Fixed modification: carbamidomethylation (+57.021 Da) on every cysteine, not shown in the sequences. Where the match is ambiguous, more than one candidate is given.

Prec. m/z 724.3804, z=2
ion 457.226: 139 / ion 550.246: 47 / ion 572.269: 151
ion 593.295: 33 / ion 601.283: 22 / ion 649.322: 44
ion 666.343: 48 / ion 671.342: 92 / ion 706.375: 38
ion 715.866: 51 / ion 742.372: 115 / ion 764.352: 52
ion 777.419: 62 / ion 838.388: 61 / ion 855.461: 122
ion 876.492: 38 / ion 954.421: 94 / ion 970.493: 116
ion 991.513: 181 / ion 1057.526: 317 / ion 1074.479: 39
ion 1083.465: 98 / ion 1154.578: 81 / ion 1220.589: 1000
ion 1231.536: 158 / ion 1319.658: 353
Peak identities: 572.27 [y(4)] | 671.34 [y(5) +V] | 742.37 [y(6) +A] | 855.46 [y(7) +L] | 970.49 [y(8) +D] | 1057.53 [y(9) +S] | 1220.59 [y(10) +Y] | 1319.66 [y(11) +V] | 593.30 [b(5)] | 706.38 [b(6) +L] | 777.42 [b(7) +A] | 876.49 [b(8) +V] | 991.51 [b(9) +D] | 1154.58 [b(10) +Y] | 715.87 [parent-NH3++]
Ranked matches:
1. KVYSDLAVDYFK: 99%
Modified residues: none; Precursor mass error: +4.7 ppm; Neutral mass: 1446.746 Da; Stretches of unproven order: F11-K12

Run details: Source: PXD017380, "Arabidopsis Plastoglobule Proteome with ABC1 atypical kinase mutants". The sample was obtained from Arabidopsis thaliana. Sample details: strain: Col-0; time: 2.5 weeks growth; medium: soil, 16 hour photoperiod. Digest: trypsin. Acquisition was done on Q Exactive.